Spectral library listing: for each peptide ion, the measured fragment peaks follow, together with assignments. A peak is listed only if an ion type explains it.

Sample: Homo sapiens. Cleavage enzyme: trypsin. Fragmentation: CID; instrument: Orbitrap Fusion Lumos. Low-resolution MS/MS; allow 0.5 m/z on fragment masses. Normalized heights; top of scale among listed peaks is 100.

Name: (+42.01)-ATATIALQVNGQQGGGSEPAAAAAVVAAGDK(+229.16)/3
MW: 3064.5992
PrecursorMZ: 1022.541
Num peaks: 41
376.38 23 y1
482.30 9 b5-H2O
491.37 22 y2
530.40 7 y3-H2O
548.42 100 y3
549.40 21 y3 M+1
571.41 21 b6
572.50 7 b6 M+1
619.45 60 y4
620.47 16 y4 M+1
684.55 26 b7
685.46 7 b7 M+1
690.53 42 y5
691.54 11 y5 M+1
789.53 27 y6
790.52 10 y6 M+1
836.28 8 y17 2+
864.87 22 y18 2+
888.63 12 y7
911.64 51 b9
912.64 22 b9 M+1
928.85 17 y19 2+
959.73 9 y8
992.81 9 y20 2+
1078.54 57 y22 2+
1082.64 9 b11
1089.94 15 b24 2+
1128.08 27 y23 2+
1192.04 15 y24 2+
1210.72 12 b12
1211.69 10 b12 M+1
1224.62 80 b27 2+
1259.71 16 b28 2+
1288.62 26 b29 2+
1338.77 20 b13
1395.85 9 b14
1396.82 9 b14 M+1
1509.86 8 b16
1707.90 11 b18-H2O
1708.90 18 b18-NH3
1725.98 7 b18
Estimated probability: 99%